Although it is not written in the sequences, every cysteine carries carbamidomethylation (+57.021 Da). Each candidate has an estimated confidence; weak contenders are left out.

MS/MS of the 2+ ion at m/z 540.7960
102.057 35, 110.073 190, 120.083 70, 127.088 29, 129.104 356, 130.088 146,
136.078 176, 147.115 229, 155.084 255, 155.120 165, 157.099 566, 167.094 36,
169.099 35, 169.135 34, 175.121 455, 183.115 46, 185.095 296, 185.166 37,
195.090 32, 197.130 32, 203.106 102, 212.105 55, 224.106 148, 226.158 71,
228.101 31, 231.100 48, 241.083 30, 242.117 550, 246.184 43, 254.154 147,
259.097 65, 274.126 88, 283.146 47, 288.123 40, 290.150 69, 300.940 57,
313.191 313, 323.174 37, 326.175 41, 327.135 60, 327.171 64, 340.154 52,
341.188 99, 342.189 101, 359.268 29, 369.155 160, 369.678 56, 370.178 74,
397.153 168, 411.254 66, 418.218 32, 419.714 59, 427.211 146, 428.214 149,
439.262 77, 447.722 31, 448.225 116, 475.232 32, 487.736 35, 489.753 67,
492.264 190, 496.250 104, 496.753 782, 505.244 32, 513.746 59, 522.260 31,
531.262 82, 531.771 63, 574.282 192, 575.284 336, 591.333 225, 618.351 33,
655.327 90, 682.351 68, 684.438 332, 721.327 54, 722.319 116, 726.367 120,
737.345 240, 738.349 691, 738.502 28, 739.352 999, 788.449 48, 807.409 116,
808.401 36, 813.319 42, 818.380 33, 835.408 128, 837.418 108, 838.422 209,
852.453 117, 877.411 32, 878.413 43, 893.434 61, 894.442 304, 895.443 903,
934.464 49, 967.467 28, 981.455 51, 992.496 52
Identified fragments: imm. E (102.057) | imm. H (110.073) | y1-H2O+ (129.104) | y1-NH3+ (130.088) | y1+ (147.115) | y2+ (246.184) | y3+ (359.268) | a4+ (369.155) | b4+ (397.153) | y7++ (411.254) | y6+ (684.438) | b7+ (722.319) | a8+ (807.409) | b8+ (835.408) | b9+ (934.464)
Potential peptides:
1) DSGHPVELVK: 60%
2) something else: 40%
Precursor neutral mass: 1079.577 Da

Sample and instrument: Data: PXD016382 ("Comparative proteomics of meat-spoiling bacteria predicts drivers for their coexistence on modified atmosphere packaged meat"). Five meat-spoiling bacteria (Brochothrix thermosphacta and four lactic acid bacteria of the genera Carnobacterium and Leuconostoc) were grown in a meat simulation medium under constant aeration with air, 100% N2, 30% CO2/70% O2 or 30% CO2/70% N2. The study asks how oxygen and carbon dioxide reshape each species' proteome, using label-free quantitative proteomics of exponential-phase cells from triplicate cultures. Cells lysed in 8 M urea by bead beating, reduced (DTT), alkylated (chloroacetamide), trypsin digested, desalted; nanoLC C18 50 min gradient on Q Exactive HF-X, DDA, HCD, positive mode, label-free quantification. The sample: material: bacterial cells; medium: meat simulation medium; time: exponential growth phase. Digestion enzyme: trypsin. Peptides were fragmented with HCD and the spectra were recorded on Q Exactive HF-X.